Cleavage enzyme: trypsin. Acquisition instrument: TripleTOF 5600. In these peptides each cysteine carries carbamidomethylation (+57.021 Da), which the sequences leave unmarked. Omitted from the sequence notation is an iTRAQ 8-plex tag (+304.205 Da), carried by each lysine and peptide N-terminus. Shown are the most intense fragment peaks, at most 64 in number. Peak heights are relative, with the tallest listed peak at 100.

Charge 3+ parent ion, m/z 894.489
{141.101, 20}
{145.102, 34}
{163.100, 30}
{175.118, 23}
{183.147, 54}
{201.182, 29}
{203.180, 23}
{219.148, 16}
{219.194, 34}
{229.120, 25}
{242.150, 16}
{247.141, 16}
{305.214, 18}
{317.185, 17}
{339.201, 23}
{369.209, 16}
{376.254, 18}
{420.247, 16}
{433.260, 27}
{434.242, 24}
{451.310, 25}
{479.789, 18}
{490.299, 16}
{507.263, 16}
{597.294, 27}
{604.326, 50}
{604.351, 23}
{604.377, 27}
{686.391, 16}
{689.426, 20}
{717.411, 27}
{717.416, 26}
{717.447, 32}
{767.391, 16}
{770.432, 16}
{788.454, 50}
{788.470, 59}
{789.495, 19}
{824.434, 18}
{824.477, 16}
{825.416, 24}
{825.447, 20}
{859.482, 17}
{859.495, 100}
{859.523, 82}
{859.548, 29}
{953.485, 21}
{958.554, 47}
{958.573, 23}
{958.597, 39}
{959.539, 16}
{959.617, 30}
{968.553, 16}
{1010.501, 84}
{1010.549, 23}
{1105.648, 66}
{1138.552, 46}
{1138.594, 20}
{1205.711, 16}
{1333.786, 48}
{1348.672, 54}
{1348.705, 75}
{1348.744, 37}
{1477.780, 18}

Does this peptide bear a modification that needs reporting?
No, none.

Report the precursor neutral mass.
Result 2680.445 Da; calc: (m/z − 1.00728) × 3.

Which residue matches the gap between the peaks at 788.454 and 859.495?
The two peaks differ by 71.041; this matches alanine (A), residue mass 71.037.

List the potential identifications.
QGNIAAVFVEPIQGEGGIYSATR 0.99

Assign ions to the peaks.
175.118 → y1
434.242 → y4
597.294 → y5
767.391 → y7
824.434 → y8
953.485 → y9
1010.501 → y10
1138.552 → y11
1348.672 → y13
490.299 → b2
604.326 → b3
717.416 → b4
788.454 → b5
859.495 → b6
958.554 → b7
1105.648 → b8
770.432 → b5-H2O
689.426 → a4
242.150 → int(AAV)
339.201 → int(PIQ)
305.214 → tag ion